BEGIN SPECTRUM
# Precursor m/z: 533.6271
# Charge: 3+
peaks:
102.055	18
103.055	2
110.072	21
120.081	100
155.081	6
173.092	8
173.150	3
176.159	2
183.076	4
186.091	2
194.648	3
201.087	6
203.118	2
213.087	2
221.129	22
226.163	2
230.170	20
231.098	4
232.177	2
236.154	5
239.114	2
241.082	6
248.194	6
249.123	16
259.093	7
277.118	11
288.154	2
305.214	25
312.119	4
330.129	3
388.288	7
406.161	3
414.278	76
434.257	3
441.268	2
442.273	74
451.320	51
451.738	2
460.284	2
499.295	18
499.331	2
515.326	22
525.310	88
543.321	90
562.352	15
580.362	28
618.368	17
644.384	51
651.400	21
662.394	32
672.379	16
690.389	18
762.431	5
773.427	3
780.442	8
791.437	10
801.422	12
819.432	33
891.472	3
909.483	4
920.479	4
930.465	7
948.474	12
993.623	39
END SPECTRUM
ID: [TMTpro]-HTFEEAEK[TMTpro]
Estimated confidence: very high
Other contenders: none
Modified residues: a TMTpro tag on the N-terminus and a TMTpro tag on K8
Formula: C59[13C]14H113N13[15N]4O22
Precursor error: -0.2 ppm
Intensity explained: 81%
Bonds covered: 7 of 7
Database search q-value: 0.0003
Protein: Serine/threonine-protein kinase mTOR (MTOR, P42345)
Species: Homo sapiens
Neutral mass: 1597.859 Da
Assignments: 102.06 immonium E | 110.07 immonium H | 120.08 immonium F | 173.09 int. EA-CO | 183.08 int. EA-H2O | 201.09 int. EA | 221.13 int. TF-CO | 226.16 y(1)²⁺ | 231.10 int. EE-CO | 241.08 int. EE-H2O | 249.12 int. TF | 259.09 int. EE | 277.12 int. FE | 305.21 cleaved tag | 312.12 int. EEA-H2O | 330.13 int. EEA | 406.16 int. FEE | 414.28 a(1) | 442.27 b(1) | 451.32 y(1) | 515.33 a(2) | 525.31 b(2)-H2O | 543.32 b(2) | 562.35 y(2)-H2O | 580.36 y(2) | 651.40 y(3) | 662.39 a(3) | 672.38 b(3)-H2O | 690.39 b(3) | 762.43 y(4)-H2O | 780.44 y(4) | 791.44 a(4) | 801.42 b(4)-H2O | 819.43 b(4) | 891.47 y(5)-H2O | 909.48 y(5) | 920.48 a(5) | 930.47 b(5)-H2O | 948.47 b(5)

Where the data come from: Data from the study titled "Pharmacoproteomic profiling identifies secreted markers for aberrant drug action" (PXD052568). Taxonomy: Homo sapiens. Sample conditions: strain: HepaRG. The protease used was trypsin.